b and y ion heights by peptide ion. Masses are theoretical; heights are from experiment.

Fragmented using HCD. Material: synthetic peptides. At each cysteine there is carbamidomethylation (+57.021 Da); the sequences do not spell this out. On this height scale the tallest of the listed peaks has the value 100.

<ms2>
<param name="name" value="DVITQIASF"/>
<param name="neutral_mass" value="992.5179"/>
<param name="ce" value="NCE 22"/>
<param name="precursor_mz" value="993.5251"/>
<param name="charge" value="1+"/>
<mzs>215.1026 328.1867 429.2344 557.2930 565.2980 666.3457 670.3770 741.4141 828.4462</mzs>
<intensities>7 20 14 56 13 19 100 72 44</intensities>
<ion>"b2" "b3" "b4" "b5" "y5" "y6" "b6" "b7" "b8"</ion>
</ms2>

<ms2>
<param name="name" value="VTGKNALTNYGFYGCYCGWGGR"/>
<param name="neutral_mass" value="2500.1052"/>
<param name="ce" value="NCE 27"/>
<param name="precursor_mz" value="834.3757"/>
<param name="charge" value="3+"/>
<mzs>175.1190 201.1234 232.1404 289.1619 475.2412 508.1973 532.2626 560.2933 571.3198 618.2397 684.4039 692.2933 785.4516 855.3566 899.4945 1015.3873 1072.4087 1119.5793 1235.4720 1266.6477 1382.5405 1439.5620</mzs>
<intensities>6 11 8 25 7 7 30 5 6 17 10 32 9 28 14 16 100 15 41 10 13 22</intensities>
<ion>"y1" "b2" "y2" "y3" "y4" "y8^2" "y5" "b11^2" "b6" "y10^2" "b7" "y6" "b8" "y7" "b9" "y8" "y9" "b11" "y10" "b12" "y11" "y12"</ion>
</ms2>

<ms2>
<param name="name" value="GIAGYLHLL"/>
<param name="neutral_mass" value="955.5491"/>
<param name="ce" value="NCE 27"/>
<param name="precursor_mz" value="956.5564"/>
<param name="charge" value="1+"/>
<mzs>299.1714 382.2449 462.2347 495.3289 575.3188 658.3923 712.3777 715.4138 786.4509 825.4617</mzs>
<intensities>1 53 9 13 7 3 71 10 14 100</intensities>
<ion>"b4" "y3" "b5" "y4" "b6" "y5" "b7" "y6" "y7" "b8"</ion>
</ms2>

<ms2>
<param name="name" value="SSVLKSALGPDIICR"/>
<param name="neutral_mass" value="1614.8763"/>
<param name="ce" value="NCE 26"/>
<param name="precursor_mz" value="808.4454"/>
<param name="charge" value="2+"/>
<mzs>175.0713 175.1190 274.1397 335.1496 387.2238 448.2337 515.3188 561.3177 602.3508 615.3372 671.8792 673.3879 721.4134 773.3975 786.4720 830.4189 843.4935 943.5030 1014.5401 1055.5731 1101.5721 1168.6572 1229.6671 1281.7413 1342.7511</mzs>
<intensities>2 5 41 5 31 7 9 18 19 26 24 23 7 36 45 100 16 43 34 8 98 2 24 2 4</intensities>
<ion>"b2" "y1" "b3" "y2" "b4" "y3" "b5" "y4" "b6" "y11^2" "y12^2" "b7" "y13^2" "y6" "b8" "y7" "b9" "y8" "y9" "b11" "y10" "b12" "y11" "b13" "y12"</ion>
</ms2>

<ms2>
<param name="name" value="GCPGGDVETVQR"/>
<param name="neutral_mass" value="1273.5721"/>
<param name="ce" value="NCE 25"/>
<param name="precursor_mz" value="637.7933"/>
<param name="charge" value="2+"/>
<mzs>218.0594 503.2936 529.2673 609.2826 632.3362 731.4046 903.4531 960.4745 1057.5272</mzs>
<intensities>9 1 100 1 2 2 2 3 23</intensities>
<ion>"b2" "y4" "y10^2" "y11^2" "y5" "y6" "y8" "y9" "y10"</ion>
</ms2>

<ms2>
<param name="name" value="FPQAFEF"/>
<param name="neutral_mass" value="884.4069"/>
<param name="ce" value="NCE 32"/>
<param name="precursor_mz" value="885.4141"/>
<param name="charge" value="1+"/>
<mzs>245.1284 373.1870 444.2242 591.2925 720.3351 738.3457</mzs>
<intensities>20 45 100 18 20 28</intensities>
<ion>"b2" "b3" "b4" "b5" "b6" "y6"</ion>
</ms2>

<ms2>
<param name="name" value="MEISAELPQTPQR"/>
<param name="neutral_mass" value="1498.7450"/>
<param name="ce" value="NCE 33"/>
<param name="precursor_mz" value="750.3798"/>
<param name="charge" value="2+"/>
<mzs>175.1190 261.0904 363.6983 374.1744 400.2303 461.2065 501.2780 532.2435 629.3365 661.2861 726.3893 839.4734 968.5160 1039.5531 1126.5851 1239.6692</mzs>
<intensities>14 50 2 9 18 2 5 4 3 6 100 25 25 20 40 11</intensities>
<ion>"y1" "b2" "y6^2" "b3" "y3" "b4" "y4" "b5" "y5" "b6" "y6" "y7" "y8" "y9" "y10" "y11"</ion>
</ms2>

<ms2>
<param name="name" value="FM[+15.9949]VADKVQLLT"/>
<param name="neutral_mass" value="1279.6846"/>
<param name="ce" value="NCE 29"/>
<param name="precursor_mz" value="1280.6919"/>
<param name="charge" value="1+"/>
<mzs>295.1111 394.1795 465.2166 580.2436 701.4556 708.3385 807.4069 816.4825 887.5197 935.4655 986.5881 1048.5496 1133.6234 1161.6337</mzs>
<intensities>37 37 26 38 21 34 100 13 7 56 6 79 11 82</intensities>
<ion>"b2" "b3" "b4" "b5" "y6" "b6" "b7" "y7" "y8" "b8" "y9" "b9" "y10" "b10"</ion>
</ms2>

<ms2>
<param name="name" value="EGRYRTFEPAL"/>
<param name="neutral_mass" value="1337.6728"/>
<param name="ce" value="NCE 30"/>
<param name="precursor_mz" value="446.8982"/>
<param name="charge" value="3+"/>
<mzs>132.1019 203.1390 300.1918 343.1725 382.1959 429.2344 455.7301 520.2514 568.7778 604.2964</mzs>
<intensities>33 2 1 1 1 2 9 100 34 71</intensities>
<ion>"y1" "y2" "y3" "b3" "b6^2" "y4" "b7^2" "b8^2" "b9^2" "b10^2"</ion>
</ms2>

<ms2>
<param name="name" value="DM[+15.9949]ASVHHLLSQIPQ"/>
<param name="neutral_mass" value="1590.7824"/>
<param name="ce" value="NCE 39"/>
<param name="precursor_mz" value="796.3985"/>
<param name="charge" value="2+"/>
<mzs>147.0764 244.1292 263.0696 334.1067 357.2133 397.6661 421.1388 454.2082 510.7502 554.2662 618.2955 657.2661 794.3250 907.4091 1020.4931 1107.5251 1235.5837</mzs>
<intensities>36 100 5 2 3 3 1 4 3 2 2 6 10 7 3 1 2</intensities>
<ion>"y1" "y2" "b2" "b3" "y3" "b7^2" "b4" "b8^2" "b9^2" "b10^2" "b11^2" "b6" "b7" "b8" "b9" "b10" "b11"</ion>
</ms2>

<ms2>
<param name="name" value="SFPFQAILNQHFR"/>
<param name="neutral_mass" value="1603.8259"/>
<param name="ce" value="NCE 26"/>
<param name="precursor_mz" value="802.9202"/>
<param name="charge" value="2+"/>
<mzs>175.1190 235.1077 322.1874 332.1605 459.2463 563.8094 587.3049 607.2875 637.3436 678.3246 685.8701 701.3478 759.4042 791.4086 814.4318 927.5159 998.5530 1126.6116 1273.6801 1370.7328</mzs>
<intensities>2 3 4 2 4 3 3 1 2 2 100 9 3 1 17 12 15 8 3 5</intensities>
<ion>"y1" "b2" "y2" "b3" "y3" "y9^2" "y4" "b5" "y10^2" "b6" "y11^2" "y5" "y12^2" "b7" "y6" "y7" "y8" "y9" "y10" "y11"</ion>
</ms2>